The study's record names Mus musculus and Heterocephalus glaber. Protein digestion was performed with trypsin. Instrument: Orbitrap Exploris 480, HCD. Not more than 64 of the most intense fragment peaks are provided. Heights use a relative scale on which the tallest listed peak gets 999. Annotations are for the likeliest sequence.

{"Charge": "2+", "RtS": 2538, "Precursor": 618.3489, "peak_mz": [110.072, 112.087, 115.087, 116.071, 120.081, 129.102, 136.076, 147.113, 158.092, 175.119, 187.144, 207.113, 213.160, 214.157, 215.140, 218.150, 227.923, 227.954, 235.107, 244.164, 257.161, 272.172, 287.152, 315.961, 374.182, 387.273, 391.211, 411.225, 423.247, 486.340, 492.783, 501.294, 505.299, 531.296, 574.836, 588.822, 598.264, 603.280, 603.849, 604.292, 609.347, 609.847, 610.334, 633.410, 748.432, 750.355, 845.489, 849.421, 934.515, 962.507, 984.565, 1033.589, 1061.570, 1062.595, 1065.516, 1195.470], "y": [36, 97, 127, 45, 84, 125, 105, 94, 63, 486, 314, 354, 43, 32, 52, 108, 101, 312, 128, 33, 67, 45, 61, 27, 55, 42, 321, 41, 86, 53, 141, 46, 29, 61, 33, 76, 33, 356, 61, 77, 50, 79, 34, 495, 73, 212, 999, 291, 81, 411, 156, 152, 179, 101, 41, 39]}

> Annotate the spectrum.
y(1) +R at 175.12; y(3) +LV at 387.27; y(4) +V at 486.34; y(5) +F at 633.41; y(6) +D at 748.43; y(7) +P at 845.49; y(7)^2 at 423.25; y(8)^2 +R at 501.29; y(9)^2 +F at 574.84; b(2) +SF at 235.11; b(3) +R at 391.21; b(5) +PD at 603.28; b(6) +F at 750.36; b(7) +V at 849.42; b(8) +L at 962.51; b(9) +V at 1061.57; b(9)^2 at 531.30; y(1)-NH3 at 158.09; y(2)-NH3 at 257.16; y(8)-NH3 at 984.57; y(8)-NH3^2 at 492.78; b(3)-NH3 at 374.18; a(2) at 207.11; a(8) at 934.52; a(9) at 1033.59; precursor-H2O^2 at 609.35; precursor-NH3^2 at 609.85; int(VL) at 213.16; Imm-R-NH3 at 112.09; Imm-F at 120.08

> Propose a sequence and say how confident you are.
SFRPDFVLVR
Confidence in the match: 99%

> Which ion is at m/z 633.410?
mz=633.410; ion=y(5); description=the last 5 residues (FVLVR), charge 1+

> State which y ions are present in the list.
y1, y3, y4, y5, y6, y7, y8 and y9.